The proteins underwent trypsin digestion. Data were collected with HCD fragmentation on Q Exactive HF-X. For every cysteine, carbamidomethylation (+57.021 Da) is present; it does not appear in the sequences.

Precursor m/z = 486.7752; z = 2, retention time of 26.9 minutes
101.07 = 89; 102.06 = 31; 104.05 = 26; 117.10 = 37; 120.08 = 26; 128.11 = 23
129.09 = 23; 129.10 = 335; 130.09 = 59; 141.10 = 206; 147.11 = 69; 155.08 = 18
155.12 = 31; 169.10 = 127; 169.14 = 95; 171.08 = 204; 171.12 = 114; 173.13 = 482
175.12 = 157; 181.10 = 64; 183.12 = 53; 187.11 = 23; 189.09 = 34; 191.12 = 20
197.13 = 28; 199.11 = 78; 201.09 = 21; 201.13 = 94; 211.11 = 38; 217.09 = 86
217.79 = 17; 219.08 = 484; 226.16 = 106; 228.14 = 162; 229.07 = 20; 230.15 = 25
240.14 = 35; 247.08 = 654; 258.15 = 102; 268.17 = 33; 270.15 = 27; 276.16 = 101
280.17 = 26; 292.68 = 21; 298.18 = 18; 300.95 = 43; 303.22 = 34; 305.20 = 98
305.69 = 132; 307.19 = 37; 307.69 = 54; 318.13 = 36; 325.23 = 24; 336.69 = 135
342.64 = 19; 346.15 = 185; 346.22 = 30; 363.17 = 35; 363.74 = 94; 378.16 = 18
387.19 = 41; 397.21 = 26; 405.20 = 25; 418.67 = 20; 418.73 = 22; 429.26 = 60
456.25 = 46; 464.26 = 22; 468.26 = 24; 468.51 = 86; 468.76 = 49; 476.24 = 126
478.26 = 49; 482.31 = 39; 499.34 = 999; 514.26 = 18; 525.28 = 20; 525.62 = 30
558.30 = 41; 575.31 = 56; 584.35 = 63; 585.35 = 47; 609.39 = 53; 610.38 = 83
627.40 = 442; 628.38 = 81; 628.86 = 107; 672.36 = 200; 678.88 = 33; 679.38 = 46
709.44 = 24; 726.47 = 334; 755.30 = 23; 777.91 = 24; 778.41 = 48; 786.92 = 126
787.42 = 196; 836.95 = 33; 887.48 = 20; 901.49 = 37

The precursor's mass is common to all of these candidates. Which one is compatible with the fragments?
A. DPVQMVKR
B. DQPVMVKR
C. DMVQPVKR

Option: C; peptide: DMVQPVKR. Matched ions (b and y): 3 for A, 3 for B and 9 for C.

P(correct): 0.99
Labelled peaks:
m/z 499.34: y4
m/z 247.08: b2
m/z 219.08: a2
m/z 627.40: y5
m/z 726.47: y6
m/z 346.15: b3
m/z 228.14: int(VQ)
m/z 175.12: y1
m/z 305.69: y5-NH3^2
m/z 169.14: int(PV-CO)
m/z 363.74: y6^2
m/z 101.07: Imm-Q
m/z 610.38: y5-NH3
m/z 429.26: y7^2
m/z 478.26: prec-NH3^2
m/z 482.31: y4-NH3
m/z 303.22: y2
m/z 197.13: int(PV)
m/z 104.05: Imm-M
m/z 709.44: y6-NH3
m/z 325.23: int(PVK)
m/z 229.07: b2-H2O
Apparently also in the isolation window: APTVSETPKETKPVAEEK, charge 4, m/z 486.02; its peaks: y1 147.11, b2 169.10, b3 270.15, y2 276.16, y3 405.20, b5 456.25, y4 476.24, y5 575.31, y6 672.36